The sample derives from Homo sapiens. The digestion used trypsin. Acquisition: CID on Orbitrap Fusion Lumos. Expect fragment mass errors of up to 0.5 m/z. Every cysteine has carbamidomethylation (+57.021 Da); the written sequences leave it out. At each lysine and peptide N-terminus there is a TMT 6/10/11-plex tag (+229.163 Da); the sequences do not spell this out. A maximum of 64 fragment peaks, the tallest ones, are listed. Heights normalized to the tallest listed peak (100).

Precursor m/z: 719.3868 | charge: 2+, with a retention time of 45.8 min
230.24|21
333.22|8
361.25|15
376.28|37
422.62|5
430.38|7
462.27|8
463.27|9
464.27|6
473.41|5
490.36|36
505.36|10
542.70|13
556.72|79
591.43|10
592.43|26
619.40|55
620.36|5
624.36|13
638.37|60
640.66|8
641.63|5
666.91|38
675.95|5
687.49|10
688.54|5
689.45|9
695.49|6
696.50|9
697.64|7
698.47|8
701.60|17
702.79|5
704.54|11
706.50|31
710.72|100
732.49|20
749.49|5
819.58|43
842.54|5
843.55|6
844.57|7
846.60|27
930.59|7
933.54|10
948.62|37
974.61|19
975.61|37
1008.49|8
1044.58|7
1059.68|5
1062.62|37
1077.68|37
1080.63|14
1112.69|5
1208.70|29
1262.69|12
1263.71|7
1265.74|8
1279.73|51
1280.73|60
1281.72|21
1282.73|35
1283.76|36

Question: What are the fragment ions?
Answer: 333.22 a1+, 361.25 b1+, 376.28 y1+, 462.27 a2+, 490.36 b2+, 505.36 y2+, 591.43 a3+, 592.43 y3+, 619.40 b3+, 620.36 b3+ 13C, 689.45 y4-NH3+, 706.50 y4+, 710.72 precursor-H2O++, 732.49 b4+, 819.58 y5+, 846.60 b5+, 930.59 y6-H2O+, 933.54 b6+, 948.62 y6+, 1044.58 b7-H2O+, 1059.68 y7-H2O+, 1062.62 b7+, 1077.68 y7+

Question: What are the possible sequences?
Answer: MEELNSEK [0.99]

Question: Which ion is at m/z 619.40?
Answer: That's b3+ at m/z 619.40, in other words the first 3 residues (MEE), charge 1+.

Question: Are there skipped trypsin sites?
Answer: There are none.